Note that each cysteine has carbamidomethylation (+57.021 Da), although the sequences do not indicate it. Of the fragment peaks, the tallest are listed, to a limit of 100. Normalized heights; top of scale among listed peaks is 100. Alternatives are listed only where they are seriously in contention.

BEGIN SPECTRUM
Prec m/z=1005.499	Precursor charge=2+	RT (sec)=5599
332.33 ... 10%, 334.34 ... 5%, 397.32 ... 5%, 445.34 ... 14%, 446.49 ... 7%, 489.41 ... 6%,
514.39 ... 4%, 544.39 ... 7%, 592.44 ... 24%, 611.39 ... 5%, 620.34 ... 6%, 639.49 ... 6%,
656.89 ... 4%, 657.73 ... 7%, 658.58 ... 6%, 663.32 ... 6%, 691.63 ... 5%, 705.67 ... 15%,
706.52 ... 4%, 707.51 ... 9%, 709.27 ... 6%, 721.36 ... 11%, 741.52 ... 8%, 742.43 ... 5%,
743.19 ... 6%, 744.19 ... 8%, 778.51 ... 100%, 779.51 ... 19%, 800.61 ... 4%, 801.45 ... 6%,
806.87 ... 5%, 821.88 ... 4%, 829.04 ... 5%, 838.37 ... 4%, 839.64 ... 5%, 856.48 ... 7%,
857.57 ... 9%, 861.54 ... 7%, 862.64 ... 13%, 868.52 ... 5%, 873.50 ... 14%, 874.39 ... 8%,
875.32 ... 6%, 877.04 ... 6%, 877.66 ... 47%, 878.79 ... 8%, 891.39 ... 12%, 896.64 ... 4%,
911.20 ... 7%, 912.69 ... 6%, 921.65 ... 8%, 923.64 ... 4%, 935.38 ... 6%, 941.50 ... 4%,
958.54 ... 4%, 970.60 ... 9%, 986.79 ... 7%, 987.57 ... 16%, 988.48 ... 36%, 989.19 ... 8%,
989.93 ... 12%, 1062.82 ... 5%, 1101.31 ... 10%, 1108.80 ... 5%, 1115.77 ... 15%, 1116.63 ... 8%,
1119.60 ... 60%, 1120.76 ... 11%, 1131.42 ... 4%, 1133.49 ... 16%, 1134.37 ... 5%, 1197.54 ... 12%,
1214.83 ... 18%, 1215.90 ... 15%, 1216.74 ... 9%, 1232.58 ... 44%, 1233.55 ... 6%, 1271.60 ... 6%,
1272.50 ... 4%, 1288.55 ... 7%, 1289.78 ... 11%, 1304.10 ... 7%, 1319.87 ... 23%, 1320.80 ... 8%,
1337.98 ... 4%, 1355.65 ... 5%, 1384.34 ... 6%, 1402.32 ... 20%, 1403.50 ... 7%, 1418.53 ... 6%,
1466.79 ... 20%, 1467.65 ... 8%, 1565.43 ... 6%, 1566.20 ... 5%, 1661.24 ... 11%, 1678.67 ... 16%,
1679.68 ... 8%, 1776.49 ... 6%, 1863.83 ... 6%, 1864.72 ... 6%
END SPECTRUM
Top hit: ADNNEFSLLEVGEFLNAK
ID confidence: 0.50
Lower-ranked matches: ADNNEFSLIEVGEFLNAK (0.50)
The sequence fits with Ile and with Leu.
Measured neutral mass: 2008.983 Da
Peak identities, assuming the first: 332.33 = y3; 397.32 = b4-H2O; 445.34 = y4; 544.39 = b5; 592.44 = y5; 663.32 = a6; 721.36 = y6; 778.51 = y7; 779.51 = y7 iso1; 873.50 = b8-H2O; 877.66 = y8; 878.79 = y8 iso1; 891.39 = b8; 912.69 = y16++; 987.57 = b9-NH3; 988.48 = y9-H2O; 1119.60 = y10; 1120.76 = y10 iso1; 1133.49 = b10; 1134.37 = b10 iso1; 1232.58 = y11 or b11; 1271.60 = b12-H2O; 1289.78 = b12; 1319.87 = y12; 1320.80 = y12 iso1; 1418.53 = b13; 1466.79 = y13; 1467.65 = y13 iso1; 1678.67 = b15; 1679.68 = b15 iso1; 1863.83 = b17; 1864.72 = b17 iso1

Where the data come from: The sample: material: root nodule bacteroids. Digestion: trypsin. Precursors were fragmented using CID; instrument: LTQ Orbitrap. Expect fragment mass errors of up to 0.5 m/z.